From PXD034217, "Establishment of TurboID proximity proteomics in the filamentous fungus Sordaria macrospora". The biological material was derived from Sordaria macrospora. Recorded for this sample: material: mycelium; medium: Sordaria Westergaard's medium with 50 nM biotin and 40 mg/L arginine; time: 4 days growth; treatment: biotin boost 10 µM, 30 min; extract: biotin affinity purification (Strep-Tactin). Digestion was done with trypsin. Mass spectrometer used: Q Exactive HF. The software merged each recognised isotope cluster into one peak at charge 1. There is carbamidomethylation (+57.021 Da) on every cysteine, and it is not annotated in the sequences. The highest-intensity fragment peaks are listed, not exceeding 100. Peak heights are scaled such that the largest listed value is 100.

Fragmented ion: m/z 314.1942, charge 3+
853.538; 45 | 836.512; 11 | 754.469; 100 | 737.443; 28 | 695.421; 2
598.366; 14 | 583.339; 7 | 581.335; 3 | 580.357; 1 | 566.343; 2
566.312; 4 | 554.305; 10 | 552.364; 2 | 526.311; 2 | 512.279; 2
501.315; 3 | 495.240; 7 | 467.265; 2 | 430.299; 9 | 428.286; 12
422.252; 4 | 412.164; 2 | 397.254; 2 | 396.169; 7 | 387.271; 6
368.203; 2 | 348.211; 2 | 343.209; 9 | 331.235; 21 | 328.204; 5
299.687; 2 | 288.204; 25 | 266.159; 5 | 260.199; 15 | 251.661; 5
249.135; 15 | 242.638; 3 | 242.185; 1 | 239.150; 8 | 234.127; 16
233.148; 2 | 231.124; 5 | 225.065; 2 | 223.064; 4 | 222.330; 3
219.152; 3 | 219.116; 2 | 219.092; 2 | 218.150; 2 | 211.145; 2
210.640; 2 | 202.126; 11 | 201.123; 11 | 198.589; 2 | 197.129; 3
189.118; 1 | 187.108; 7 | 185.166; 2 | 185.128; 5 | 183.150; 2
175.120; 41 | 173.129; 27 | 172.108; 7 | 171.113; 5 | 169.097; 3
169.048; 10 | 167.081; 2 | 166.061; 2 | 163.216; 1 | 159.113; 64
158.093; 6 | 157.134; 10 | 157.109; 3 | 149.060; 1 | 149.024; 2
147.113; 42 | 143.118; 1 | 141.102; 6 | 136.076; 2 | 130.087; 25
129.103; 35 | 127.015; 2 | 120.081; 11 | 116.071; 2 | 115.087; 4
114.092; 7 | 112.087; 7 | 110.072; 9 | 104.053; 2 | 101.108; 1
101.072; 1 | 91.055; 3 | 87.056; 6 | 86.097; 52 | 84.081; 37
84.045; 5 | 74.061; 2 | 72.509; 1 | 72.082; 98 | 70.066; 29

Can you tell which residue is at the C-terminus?
R, that is, arginine.

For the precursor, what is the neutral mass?
It comes to 939.561 Da, via (m/z − 1.00728) × 3.

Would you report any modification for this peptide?
None to report.

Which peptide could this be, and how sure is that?
SVRPNVIR, probability 99%

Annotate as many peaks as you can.
70.066	Imm-P
72.082	Imm-V
86.097	Imm-L/I
87.056	Imm-N
112.087	Imm-R-NH3
157.109	y1-H2O
158.093	y1-NH3
159.113	a2
169.097	b2-H2O
172.108	b3++
175.120	y1
187.108	b2
288.204	y2
299.687	y5++
343.209	b3
368.203	internal RPN
387.271	y3
422.252	b4-H2O
501.315	y4
526.311	a5
554.305	b5
581.335	y5-NH3
598.366	y5
737.443	y6-NH3
754.469	y6
836.512	y7-NH3
853.538	y7